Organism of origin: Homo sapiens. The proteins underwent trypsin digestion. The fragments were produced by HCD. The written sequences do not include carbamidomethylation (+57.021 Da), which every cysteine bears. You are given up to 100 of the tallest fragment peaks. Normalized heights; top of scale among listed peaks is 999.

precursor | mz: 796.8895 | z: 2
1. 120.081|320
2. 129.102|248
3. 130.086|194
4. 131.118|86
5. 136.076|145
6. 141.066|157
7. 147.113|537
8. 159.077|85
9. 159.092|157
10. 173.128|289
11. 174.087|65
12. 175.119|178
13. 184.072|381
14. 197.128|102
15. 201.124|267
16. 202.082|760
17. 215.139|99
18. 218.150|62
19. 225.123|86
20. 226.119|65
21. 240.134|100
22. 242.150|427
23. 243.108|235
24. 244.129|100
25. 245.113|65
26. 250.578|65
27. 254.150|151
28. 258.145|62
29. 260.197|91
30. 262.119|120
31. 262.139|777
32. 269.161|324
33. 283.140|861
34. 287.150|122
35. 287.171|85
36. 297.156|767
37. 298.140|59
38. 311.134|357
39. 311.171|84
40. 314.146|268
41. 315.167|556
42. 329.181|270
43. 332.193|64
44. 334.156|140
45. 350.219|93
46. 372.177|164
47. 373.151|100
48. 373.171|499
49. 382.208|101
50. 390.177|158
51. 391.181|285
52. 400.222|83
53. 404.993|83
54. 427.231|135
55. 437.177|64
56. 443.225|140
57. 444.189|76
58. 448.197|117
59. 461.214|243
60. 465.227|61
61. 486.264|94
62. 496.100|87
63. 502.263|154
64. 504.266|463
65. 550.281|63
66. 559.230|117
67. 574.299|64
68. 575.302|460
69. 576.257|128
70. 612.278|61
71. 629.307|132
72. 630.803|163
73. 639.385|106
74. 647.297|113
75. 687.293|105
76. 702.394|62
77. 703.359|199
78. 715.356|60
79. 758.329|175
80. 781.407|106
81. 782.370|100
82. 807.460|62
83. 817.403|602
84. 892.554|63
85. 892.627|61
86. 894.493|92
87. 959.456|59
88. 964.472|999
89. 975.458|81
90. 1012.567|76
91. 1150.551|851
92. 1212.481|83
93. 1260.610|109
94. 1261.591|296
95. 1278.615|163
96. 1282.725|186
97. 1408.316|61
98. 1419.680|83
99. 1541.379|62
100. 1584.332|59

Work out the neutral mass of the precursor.
1591.764 Da, the result of (m/z minus 1.00728) times 2.

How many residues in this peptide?
13 residues.

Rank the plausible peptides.
(carb)-ASLQWFNQALEDK - 0.99

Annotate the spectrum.
964.472 y8
1150.551 y9
262.139 y2
297.156 b3-H2O
202.082 b2
817.403 y7
315.167 b3
147.113 y1
373.171 y3-H2O
504.266 y4
575.302 y5
242.150 LQ internal
184.072 b2-H2O
120.081 immonium F
1261.591 y10-NH3
173.128 SL-CO internal
391.181 y3
329.181 SLQ internal
314.146 NQA internal
201.124 SL internal
129.102 y1-H2O
461.214 FNQA internal
243.108 NQ internal
703.359 y6
130.086 y1-NH3
630.803 y10-H2O++
1278.615 y10
390.177 FNQ internal
159.092 immonium W
334.156 WF internal
443.225 b4
427.231 NQAL internal
629.307 b5
576.257 QWFN internal
262.119 FN internal
448.197 WFN internal
1260.610 y10-H2O
244.129 y2-H2O
287.171 a3
311.171 SLQ-H2O internal
245.113 y2-NH3
174.087 a2
612.278 b5-NH3

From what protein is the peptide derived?
Nuclear envelope pore membrane protein POM 121 (POM121, Q96HA1), residues 542 to 554; the same sequence is also encoded elsewhere (other genes: 2).

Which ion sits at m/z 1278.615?
That peak, m/z 1278.615, is y10: the last 10 residues (QWFNQALEDK), charge 1+.

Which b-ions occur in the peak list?
b2, b3, b4 and b5.

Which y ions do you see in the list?
y1, y2, y3, y4, y5, y6, y7, y8, y9 and y10.